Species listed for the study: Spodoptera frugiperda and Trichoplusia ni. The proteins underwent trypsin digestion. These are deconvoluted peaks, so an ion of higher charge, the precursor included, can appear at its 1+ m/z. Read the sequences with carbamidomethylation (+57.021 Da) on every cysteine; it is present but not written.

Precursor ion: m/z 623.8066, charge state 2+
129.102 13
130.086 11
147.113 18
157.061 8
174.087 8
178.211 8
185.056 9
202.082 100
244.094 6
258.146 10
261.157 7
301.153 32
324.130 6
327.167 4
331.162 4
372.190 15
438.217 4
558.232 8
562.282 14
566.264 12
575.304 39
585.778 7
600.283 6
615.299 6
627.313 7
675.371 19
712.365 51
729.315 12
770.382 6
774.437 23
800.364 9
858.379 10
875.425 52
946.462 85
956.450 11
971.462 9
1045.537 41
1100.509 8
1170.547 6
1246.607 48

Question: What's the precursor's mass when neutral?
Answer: Evaluating 2 × (m/z − 1.00728) gives 1245.599 Da.

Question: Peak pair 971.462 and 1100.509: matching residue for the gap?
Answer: The peaks are 129.047 apart, matching glutamate (E) with residue mass 129.043.

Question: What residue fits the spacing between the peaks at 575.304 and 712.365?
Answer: The peaks are 137.061 apart, matching histidine (H) with residue mass 137.059.

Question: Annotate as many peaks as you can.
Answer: y1 at 147.11 | y5 at 575.30 | y6 at 712.37 | y7 at 875.43 | y7 2+ at 438.22 | y8 at 946.46 | y9 at 1045.54 | b2 at 202.08 | b3 at 301.15 | b4 at 372.19 | b8 at 858.38 | b9 at 971.46 | b10 at 1100.51 | y1-H2O at 129.10 | y1-NH3 at 130.09 | y2-H2O at 258.15 | b2-NH3 at 185.06 | a2 at 174.09 | p-NH3 2+ at 615.30 | p at 1246.61 | internal HGE at 324.13

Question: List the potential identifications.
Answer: SNVAYHGELEK
Confidence in the match: very strong